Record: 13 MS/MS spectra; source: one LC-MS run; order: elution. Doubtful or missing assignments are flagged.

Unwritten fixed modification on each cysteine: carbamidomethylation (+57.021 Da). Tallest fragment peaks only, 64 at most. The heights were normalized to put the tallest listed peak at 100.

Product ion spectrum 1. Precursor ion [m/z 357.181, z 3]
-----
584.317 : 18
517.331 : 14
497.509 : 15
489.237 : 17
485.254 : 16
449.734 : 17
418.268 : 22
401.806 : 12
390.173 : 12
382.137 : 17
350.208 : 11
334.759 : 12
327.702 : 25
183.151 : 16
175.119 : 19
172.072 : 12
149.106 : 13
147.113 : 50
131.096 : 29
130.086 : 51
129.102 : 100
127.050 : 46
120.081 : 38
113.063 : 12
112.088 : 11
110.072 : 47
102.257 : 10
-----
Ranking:
#1 GNDEHVSAIK - 0.99
Explained intensity: 54%
Protein: 14-3-3 domain-containing protein (LOC112276887, A9SFJ9)
Observed mass: 1068.521 Da
Annotation:
| m/z | ion |
|---|---|
| 110.07 | immonium H |
| 129.10 | y1-H2O |
| 130.09 | y1-NH3 |
| 147.11 | y1 |
| 172.07 | b2 |
| 327.70 | y6^2 |
| 382.14 | internal DEH |
| 418.27 | y4 |
| 449.73 | y8^2 |
| 517.33 | y5 |

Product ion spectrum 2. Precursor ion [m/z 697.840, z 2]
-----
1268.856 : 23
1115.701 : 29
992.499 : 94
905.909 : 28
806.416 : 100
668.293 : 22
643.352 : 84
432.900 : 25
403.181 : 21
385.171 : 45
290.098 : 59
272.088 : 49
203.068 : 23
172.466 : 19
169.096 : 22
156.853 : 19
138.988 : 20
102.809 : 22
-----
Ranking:
#1 SDSIWYGADRPK - 0.90
Explained intensity: 67%
Observed mass: 1393.665 Da
Annotation:
| m/z | ion |
|---|---|
| 203.07 | b2 |
| 272.09 | b3-H2O |
| 290.10 | b3 |
| 385.17 | b4-H2O |
| 403.18 | b4 |
| 643.35 | y6 |
| 806.42 | y7 |
| 992.50 | y8 |

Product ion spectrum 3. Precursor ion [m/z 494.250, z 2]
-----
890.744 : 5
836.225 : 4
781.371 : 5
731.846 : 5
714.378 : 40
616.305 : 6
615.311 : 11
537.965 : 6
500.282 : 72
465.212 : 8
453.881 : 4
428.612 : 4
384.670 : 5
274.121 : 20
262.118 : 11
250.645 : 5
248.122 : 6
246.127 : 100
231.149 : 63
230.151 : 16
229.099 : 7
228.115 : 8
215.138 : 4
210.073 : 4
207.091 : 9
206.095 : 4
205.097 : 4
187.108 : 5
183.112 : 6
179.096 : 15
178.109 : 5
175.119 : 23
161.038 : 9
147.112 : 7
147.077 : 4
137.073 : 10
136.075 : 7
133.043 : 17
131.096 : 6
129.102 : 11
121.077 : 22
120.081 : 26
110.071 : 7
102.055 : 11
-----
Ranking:
#1 CIVDPIDR - 0.95
Explained intensity: 46%
Protein: Uncharacterized protein (LOC112287700, A0A7I4EYT0)
Observed mass: 986.485 Da
Annotation:
| m/z | ion |
|---|---|
| 133.04 | a1 |
| 175.12 | y1 |
| 246.13 | a2 |
| 250.65 | y4^2 |
| 274.12 | b2 |
| 500.28 | y4 |
| 615.31 | y5 |
| 714.38 | y6 |

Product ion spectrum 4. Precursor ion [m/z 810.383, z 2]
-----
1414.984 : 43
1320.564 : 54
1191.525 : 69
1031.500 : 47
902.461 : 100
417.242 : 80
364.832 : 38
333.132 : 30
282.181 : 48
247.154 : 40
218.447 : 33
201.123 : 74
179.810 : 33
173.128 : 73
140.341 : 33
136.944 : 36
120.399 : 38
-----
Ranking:
#1 VTVECEADDALAAQK - 0.90
Explained intensity: 63%
Protein: peptidylprolyl isomerase (LOC112288710, A0A7I4A568)
Observed mass: 1618.751 Da
Annotation:
| m/z | ion |
|---|---|
| 173.13 | a2 |
| 201.12 | b2 |
| 282.18 | b3-H2O |
| 417.24 | y4 |
| 902.46 | y9 |
| 1031.50 | y10 |
| 1191.53 | y11 |
| 1320.56 | y12 |

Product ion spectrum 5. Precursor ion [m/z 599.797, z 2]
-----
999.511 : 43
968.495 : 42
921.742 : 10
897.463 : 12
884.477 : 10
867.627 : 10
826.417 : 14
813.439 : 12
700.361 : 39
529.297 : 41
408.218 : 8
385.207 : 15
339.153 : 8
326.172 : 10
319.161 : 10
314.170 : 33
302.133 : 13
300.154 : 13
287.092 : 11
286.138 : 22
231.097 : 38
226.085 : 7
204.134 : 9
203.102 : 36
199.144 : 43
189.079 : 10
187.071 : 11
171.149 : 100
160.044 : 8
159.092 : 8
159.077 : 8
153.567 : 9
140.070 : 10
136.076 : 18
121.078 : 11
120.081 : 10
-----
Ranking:
#1 TEAANLGFGYR - 0.90
Explained intensity: 28%
Protein: Rhodanese domain-containing protein (LOC112284942, A0A2K1KBU3)
Observed mass: 1197.579 Da
Annotation:
| m/z | ion |
|---|---|
| 120.08 | immonium F |
| 136.08 | immonium Y |
| 203.10 | a2 |
| 231.10 | b2 |
| 300.15 | y5^2 |
| 302.13 | b3 |
| 826.42 | y7 |
| 897.46 | y8 |
| 968.50 | y9 |

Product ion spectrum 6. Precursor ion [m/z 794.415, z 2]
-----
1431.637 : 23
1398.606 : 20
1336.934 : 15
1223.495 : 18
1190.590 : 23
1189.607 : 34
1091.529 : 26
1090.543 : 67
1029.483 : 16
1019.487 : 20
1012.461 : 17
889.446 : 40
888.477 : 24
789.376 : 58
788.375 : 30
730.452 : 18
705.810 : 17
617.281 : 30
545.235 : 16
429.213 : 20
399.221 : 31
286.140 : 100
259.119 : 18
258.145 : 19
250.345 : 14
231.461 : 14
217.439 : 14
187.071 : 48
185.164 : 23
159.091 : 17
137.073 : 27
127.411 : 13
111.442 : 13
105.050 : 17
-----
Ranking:
#1 GEVIVSDLQTENGVK - 0.90
Explained intensity: 36%
Protein: FAD-binding PCMH-type domain-containing protein (LOC112283902, A0A2K1KH35)
Observed mass: 1586.815 Da
Annotation:
| m/z | ion |
|---|---|
| 187.07 | b2 |
| 258.15 | a3 |
| 286.14 | b3 |
| 399.22 | b4 |
| 888.48 | y8 |
| 1090.54 | y10 |
| 1189.61 | y11 |

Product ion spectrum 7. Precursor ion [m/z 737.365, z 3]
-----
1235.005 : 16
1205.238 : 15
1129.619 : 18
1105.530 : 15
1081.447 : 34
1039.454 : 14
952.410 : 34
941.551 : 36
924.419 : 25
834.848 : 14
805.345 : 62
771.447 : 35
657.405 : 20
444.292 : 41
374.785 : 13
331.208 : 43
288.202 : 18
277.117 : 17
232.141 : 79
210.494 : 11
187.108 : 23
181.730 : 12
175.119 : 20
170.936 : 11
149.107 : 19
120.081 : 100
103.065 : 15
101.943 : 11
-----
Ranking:
#1 RGESSSSGGFESTGLNNVIVGR - 0.90
Explained intensity: 71%
Protein: Putative two-pore calcium channel (PpTPC1, Q05KM6)
Observed mass: 2209.073 Da
Annotation:
| m/z | ion |
|---|---|
| 120.08 | immonium F |
| 175.12 | y1 |
| 232.14 | y2 |
| 277.12 | internal FE |
| 331.21 | y3 |
| 444.29 | y4 |
| 657.41 | y6 |
| 771.45 | y7 |
| 805.35 | b9 |
| 924.42 | a10 |
| 941.55 | y9 |
| 952.41 | b10 |
| 1081.45 | b11 |

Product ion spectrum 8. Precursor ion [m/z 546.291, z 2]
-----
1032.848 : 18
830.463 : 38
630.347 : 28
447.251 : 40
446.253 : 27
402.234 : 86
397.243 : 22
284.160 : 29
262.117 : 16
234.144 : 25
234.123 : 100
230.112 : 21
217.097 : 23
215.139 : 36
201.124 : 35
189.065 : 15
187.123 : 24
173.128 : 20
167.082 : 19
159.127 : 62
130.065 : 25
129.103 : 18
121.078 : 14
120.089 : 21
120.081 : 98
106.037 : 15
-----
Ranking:
#1 NFSLDIPASK - 0.90
Explained intensity: 53%
Protein: Uncharacterized protein (LOC112283755, A9TKP2)
Observed mass: 1090.567 Da
Annotation:
| m/z | ion |
|---|---|
| 120.08 | immonium F |
| 129.10 | y1-H2O |
| 173.13 | internal SL-CO |
| 201.12 | internal SL |
| 234.12 | a2 |
| 234.14 | y2 |
| 262.12 | b2 |
| 402.23 | y4 |
| 630.35 | y6 |
| 830.46 | y8 |

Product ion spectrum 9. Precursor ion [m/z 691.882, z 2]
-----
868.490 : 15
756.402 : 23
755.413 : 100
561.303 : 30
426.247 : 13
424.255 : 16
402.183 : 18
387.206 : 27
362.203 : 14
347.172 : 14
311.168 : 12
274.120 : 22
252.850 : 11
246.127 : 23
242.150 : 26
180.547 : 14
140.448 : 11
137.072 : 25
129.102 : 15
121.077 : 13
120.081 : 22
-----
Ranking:
#1 LQCLIPPPPGYK - 0.90
Explained intensity: 60%
Observed mass: 1381.749 Da
Annotation:
| m/z | ion |
|---|---|
| 129.10 | y1-H2O |
| 242.15 | b2 |
| 246.13 | internal CL-CO |
| 274.12 | internal CL |
| 387.21 | internal CLI |
| 402.18 | b3 |
| 561.30 | y5 |
| 755.41 | y7 |
| 868.49 | y8 |

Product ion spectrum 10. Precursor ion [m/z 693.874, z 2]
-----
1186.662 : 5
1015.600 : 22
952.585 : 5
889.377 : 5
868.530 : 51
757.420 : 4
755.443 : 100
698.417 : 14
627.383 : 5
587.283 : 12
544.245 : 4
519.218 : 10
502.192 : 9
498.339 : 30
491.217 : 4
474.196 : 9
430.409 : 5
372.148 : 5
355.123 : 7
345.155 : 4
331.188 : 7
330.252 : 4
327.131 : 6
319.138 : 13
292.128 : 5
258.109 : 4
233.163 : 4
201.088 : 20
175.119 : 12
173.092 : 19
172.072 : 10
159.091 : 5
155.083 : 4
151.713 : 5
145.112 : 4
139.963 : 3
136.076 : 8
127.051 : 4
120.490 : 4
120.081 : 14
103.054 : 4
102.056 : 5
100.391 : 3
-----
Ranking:
#1 AEGNFLGAEPILR - 0.99
Explained intensity: 75%
Protein: Aminomethyltransferase (LOC112289169, A0A2K1JQF2)
Observed mass: 1385.733 Da
Annotation:
| m/z | ion |
|---|---|
| 102.06 | immonium E |
| 120.08 | immonium F |
| 172.07 | internal GN |
| 173.09 | a2 |
| 175.12 | y1 |
| 201.09 | b2 |
| 258.11 | b3 |
| 319.14 | internal GNF |
| 355.12 | b4-NH3 |
| 372.15 | b4 |
| 498.34 | y4 |
| 502.19 | b5-NH3 |
| 519.22 | b5 |
| 627.38 | y5 |
| 698.42 | y6 |
| 755.44 | y7 |
| 868.53 | y8 |
| 1015.60 | y9 |
| 1186.66 | y11 |

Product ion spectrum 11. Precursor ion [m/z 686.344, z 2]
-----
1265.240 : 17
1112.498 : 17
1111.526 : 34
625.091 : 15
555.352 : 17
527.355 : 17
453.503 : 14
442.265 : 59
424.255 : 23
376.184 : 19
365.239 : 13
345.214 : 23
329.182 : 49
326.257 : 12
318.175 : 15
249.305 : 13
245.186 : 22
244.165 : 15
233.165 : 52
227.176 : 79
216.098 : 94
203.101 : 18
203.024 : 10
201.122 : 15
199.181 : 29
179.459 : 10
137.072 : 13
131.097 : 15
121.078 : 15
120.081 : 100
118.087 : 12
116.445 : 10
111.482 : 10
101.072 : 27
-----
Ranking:
#1 LFDETSTFLGGGK - 0.90
Explained intensity: 24%
Protein: Sec16 Sec23-binding domain-containing protein (LOC112276713, A0A7I4FK34)
Observed mass: 1370.673 Da
Annotation:
| m/z | ion |
|---|---|
| 120.08 | immonium F |
| 233.17 | a2 |
| 318.18 | y4 |
| 376.18 | b3 |
| 1111.53 | b10 |

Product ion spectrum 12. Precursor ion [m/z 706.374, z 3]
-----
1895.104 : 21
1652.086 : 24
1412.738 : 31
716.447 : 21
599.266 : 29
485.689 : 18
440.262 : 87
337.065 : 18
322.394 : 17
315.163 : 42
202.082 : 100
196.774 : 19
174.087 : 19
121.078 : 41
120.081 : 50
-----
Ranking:
#1 SNLSGFVPGLDTDVFKPPAR - 0.60
#2 another sequence or form - 0.40
Observed mass: 2116.100 Da
Annotation:
| m/z | ion |
|---|---|
| 120.08 | immonium F |
| 174.09 | a2 |
| 202.08 | b2 |
| 315.16 | b3 |
| 440.26 | y4 |
| 599.27 | internal PGLDTD |
| 1412.74 | y13 |

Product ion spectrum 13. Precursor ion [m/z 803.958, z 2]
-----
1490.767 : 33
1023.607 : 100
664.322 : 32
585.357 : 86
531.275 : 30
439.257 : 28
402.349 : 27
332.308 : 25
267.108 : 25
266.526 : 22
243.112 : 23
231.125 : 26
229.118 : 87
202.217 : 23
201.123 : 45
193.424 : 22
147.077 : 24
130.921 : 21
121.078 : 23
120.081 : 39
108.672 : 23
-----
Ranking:
#1 VEIGANPDIIPDLLK - 0.60
#2 another sequence or form - 0.40
Observed mass: 1605.901 Da
Annotation:
| m/z | ion |
|---|---|
| 201.12 | a2 |
| 229.12 | b2 |
| 439.26 | internal PDII |
| 585.36 | y5 |
| 664.32 | b7-NH3 |
| 1023.61 | y9 |

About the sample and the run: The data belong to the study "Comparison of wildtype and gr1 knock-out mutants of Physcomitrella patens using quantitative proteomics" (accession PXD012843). Source species: Physcomitrium patens. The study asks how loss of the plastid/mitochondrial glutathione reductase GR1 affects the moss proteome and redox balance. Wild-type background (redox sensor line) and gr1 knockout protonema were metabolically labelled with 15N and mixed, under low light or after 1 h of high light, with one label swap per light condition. Sample details: material: protonema; treatment: low light; mixed genotypes: wild type background (plastid roGFP2 sensor line) and gr1 knockout. Enzymatic digestion was performed using trypsin. Note that the data were acquired on Q Exactive with HCD fragmentation.